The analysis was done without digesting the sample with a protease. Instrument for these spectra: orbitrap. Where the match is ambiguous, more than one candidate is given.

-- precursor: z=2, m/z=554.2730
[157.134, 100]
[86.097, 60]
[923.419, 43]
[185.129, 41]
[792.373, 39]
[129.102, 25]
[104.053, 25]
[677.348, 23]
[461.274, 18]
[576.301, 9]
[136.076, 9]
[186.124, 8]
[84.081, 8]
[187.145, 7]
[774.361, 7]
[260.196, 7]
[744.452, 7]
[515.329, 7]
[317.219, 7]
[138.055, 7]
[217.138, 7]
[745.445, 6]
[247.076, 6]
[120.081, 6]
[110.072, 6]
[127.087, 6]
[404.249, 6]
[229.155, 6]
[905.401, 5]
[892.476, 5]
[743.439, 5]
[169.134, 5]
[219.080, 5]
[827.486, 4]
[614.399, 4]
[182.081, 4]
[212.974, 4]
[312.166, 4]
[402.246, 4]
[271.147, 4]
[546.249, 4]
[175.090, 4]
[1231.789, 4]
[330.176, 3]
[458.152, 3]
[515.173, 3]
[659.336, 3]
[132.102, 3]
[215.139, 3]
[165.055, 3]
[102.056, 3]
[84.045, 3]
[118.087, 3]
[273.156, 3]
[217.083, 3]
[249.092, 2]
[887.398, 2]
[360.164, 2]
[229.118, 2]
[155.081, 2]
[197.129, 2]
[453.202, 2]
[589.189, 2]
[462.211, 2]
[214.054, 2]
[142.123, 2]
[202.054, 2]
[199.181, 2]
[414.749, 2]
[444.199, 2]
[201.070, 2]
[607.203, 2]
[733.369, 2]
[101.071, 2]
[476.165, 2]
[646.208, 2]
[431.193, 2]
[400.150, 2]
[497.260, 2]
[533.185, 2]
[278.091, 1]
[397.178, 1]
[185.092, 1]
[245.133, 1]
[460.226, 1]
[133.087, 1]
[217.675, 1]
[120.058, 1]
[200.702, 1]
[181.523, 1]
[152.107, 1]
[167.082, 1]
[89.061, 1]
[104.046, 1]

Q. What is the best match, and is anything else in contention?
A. ALMDTDGSGKL
Reliability: very strong, 99%

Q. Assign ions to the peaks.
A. immonium K-NH3 84.08, immonium L/I 86.10, immonium M 104.05, y1 132.10, a2 157.13, b2 185.13, GK internal 186.12, DT internal 217.08, LM-CO internal 217.14, MD-CO internal 219.08, LM internal 245.13, MD internal 247.08, y2 260.20, SGK internal 273.16, y3 317.22, y7-H2O(2+) 330.18, y4 404.25, b4 431.19, y9-H2O(2+) 453.20, y5 461.27, y9(2+) 462.21, y6 576.30, y7-H2O 659.34, y7 677.35, y8-H2O 774.36, y8 792.37, y9-H2O 905.40, y9 923.42
Another precursor seems to contribute: LTM(+15.99)EVIRQV (2+), giving y1 118.09, b2 215.14, y3 402.25, y4 515.33, y5 614.40, y6 743.44